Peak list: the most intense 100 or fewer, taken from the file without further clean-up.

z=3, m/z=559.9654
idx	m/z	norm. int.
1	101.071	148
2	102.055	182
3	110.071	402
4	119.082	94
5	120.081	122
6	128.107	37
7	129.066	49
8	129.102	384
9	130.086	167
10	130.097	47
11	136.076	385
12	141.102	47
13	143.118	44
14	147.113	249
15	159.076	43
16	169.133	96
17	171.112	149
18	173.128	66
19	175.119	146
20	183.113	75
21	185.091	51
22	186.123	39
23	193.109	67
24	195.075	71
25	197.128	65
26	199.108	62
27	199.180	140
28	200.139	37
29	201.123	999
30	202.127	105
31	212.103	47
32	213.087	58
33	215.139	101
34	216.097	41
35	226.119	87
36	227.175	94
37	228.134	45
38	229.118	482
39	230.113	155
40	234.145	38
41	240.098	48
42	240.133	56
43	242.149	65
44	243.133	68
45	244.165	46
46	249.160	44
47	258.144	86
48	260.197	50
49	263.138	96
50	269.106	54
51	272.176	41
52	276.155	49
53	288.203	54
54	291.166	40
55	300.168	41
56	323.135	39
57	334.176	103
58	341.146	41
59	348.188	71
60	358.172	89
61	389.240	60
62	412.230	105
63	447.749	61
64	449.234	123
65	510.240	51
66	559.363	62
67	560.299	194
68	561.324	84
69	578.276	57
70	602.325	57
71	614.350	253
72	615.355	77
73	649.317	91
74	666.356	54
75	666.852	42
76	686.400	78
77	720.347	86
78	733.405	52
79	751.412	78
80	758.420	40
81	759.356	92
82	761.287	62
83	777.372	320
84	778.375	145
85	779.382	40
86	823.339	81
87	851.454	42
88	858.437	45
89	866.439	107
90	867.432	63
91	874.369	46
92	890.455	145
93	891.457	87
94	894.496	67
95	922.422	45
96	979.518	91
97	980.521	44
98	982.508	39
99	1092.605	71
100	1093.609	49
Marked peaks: 101.071 Imm-Q | 102.055 Imm-E | 110.071 Imm-H | 129.102 y_1-H2O | 130.086 y_1-NH3 | 147.113 y_1 | 201.123 a_2 | 202.127 a_2 M+1 | 229.118 b_2 | 258.144 y_2-H2O | 276.155 y_2 | 358.172 internal-TQQ | 389.240 y_3 | 602.325 y_10-NH3++ | 614.350 y_5 | 615.355 y_5 M+1 | 666.356 y_11-NH3++ | 666.852 y_11-NH3++ M+1 | 733.405 y_6-H2O | 751.412 y_6 | 866.439 y_7 | 979.518 y_8 | 980.521 y_8 M+1 | 1092.605 y_9 | 1093.609 y_9 M+1
Interpretation: VETQQLIDHPQIEK
Match confidence: 0.99
PTMs: none
Mass error: +0.6 ppm
Backbone bonds with an ion: 9 of 13
From protein: Protein slender lobes (sle, Q8INM3)
Protein's organism: Drosophila melanogaster
Precursor neutral mass: 1676.874 Da
Order taken from the database: V1-E2, T3-Q5, P10-Q11

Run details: The sample analysed here came from Drosophila melanogaster. The digesting enzyme was trypsin. The mass spectrometer used was Q Exactive, with HCD as the fragmentation method.